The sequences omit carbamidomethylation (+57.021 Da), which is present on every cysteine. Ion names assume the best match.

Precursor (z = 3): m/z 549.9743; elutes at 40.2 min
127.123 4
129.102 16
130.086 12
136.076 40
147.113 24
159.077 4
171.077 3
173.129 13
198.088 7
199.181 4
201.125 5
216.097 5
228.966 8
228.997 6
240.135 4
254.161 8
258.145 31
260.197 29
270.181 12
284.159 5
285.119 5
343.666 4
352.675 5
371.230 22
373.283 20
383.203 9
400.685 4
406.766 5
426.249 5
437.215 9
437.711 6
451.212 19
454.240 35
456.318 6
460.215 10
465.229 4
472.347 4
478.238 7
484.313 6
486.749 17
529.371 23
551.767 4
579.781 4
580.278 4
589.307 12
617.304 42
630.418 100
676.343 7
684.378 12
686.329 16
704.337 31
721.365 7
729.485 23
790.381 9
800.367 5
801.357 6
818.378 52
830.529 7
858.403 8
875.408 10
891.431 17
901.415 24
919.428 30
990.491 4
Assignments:
y1: 147.113
y2: 260.197
y3: 373.283
y4: 472.347
y5: 529.371
y6: 630.418
y7: 729.485
y8: 830.529
b2: 254.161
b3: 383.203
b4: 454.240
b5: 617.304
b6: 704.337
b6²⁺: 352.675
b7: 818.378
b8: 919.428
b8²⁺: 460.215
y1-H2O: 129.102
y1-NH3: 130.086
y8-H2O²⁺: 406.766
b4-NH3: 437.215
b6-H2O: 686.329
b6-H2O²⁺: 343.666
b7-H2O: 800.367
b7-NH3: 801.357
b7-H2O²⁺: 400.685
b8-H2O: 901.415
b8-H2O²⁺: 451.212
b10-NH3²⁺: 551.767
b11-H2O²⁺: 579.781
b11-NH3²⁺: 580.278
a4: 426.249
a5: 589.307
a6: 676.343
a7: 790.381
a8: 891.431
int(TG): 159.077
int(TV-CO): 173.129
int(NT-H2O): 198.088
int(TV): 201.125
int(NT): 216.097
int(VTG-H2O): 240.135
int(VTG): 258.145
int(GVL): 270.181
int(TGVL): 371.230
immonium Y: 136.076
What it could be:
  RPEAYSNTVTGVLLK [99%]
Mods: none; Elemental formula: C73H122N20O23; Bonds covered: 13 of 14; Precursor neutral mass: 1646.901 Da

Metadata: Sample details: organism: Metallosphaera javensis; material: whole cells; treatment: none (host monoculture). The digesting enzyme was trypsin. The instrument was Orbitrap Exploris 480, and the fragmentation method was HCD.